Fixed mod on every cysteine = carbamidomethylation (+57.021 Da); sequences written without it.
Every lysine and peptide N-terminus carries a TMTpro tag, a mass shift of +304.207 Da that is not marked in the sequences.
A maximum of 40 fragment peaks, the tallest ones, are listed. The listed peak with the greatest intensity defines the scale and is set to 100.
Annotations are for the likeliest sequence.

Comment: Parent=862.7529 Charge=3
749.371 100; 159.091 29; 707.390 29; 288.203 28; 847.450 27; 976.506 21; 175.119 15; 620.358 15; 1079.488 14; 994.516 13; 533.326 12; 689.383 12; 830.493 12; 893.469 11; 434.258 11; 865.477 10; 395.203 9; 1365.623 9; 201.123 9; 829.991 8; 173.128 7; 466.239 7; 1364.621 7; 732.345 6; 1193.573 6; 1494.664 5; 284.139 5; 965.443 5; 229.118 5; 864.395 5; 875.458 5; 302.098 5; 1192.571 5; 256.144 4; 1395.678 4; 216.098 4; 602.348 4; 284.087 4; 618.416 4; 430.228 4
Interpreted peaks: y1 +R 175.119, y3 +GY 395.203, y4 +A 466.239, y6 +PW 749.371, y7 +D 864.395, y8 +T 965.443, y9 +N 1079.488, y10 +I 1192.571, y12 +GD 1364.621, b1 +E 434.258, b2 +V 533.326, b3 +S 620.358, b4 +S 707.390, b5 +W 893.469, b6 +T 994.516, y6-NH3 732.345, b3-H2O 602.348, b4-H2O 689.383, b5-H2O 875.458, b6-H2O 976.506, a5 865.477, internal TV-CO 173.128, internal TV 201.123, internal NT 216.098, internal VE 229.118, internal PW-CO 256.144, internal EGD-H2O 284.087, internal PW 284.139, internal EGD 302.098, imm W 159.091, y10 M+1 1193.573, y12 M+1 1365.623
Proposed peptide: EVSSWTVEGDINTDPWAGYR (99%)
Precursor mass error: +0.4 ppm
Intensity explained: 81%
Protein match: Methionine aminopeptidase 1 (METAP1, P53582)
Residues: 63-82
Taxon: Homo sapiens
Measured neutral mass: 2585.237 Da

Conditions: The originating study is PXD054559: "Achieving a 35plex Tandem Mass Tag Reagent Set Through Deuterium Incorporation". Source organism: Homo sapiens. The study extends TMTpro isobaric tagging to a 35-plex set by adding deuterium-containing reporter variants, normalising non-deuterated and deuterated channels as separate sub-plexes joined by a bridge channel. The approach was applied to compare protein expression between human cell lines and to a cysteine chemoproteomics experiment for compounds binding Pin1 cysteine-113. Recorded for this sample: material: cells. Proteolysis: trypsin. The method of fragmentation was HCD.